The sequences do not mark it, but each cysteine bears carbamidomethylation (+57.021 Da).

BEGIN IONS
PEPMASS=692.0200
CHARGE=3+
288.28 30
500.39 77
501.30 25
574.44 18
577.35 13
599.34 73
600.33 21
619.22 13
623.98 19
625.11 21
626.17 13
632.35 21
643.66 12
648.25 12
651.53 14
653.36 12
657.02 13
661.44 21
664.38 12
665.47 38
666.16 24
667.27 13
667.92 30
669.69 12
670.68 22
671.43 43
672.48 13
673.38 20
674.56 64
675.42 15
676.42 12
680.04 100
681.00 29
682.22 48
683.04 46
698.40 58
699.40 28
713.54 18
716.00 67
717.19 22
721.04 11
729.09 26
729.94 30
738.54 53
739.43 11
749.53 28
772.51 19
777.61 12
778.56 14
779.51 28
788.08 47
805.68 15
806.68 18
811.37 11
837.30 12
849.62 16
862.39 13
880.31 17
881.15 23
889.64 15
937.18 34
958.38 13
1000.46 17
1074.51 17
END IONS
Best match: GMSSTLAEKEDNIVVPDLR
Chance of being right: 0.99
Modified residues: none; Formula: C87H148N24O32S; Mass error: -1.5 ppm; Share of listed intensity explained: 36%; Observed mass: 2073.038 Da
Assigned peaks: b13-H2O++ at 680.04, y4 at 500.39, y5 at 599.34, y6 at 698.40, b14++ at 738.54, b15++ at 788.08, y2 at 288.28, y13++ at 749.53, y6 iso1 at 699.40, y4 iso1 at 501.30, b12++ at 632.35, y5 iso1 at 600.33, b6 at 577.35, b7 at 648.25, y7 at 811.37

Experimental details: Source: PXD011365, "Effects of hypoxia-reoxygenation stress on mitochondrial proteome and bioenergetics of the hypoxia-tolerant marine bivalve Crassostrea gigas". The sample comes from Magallana gigas. Recorded for this sample: material: gill mitochondria; extract: phosphoprotein-enriched mitochondrial proteins. The proteins were cleaved with trypsin. Low-resolution MS/MS; allow 0.5 m/z on fragment masses.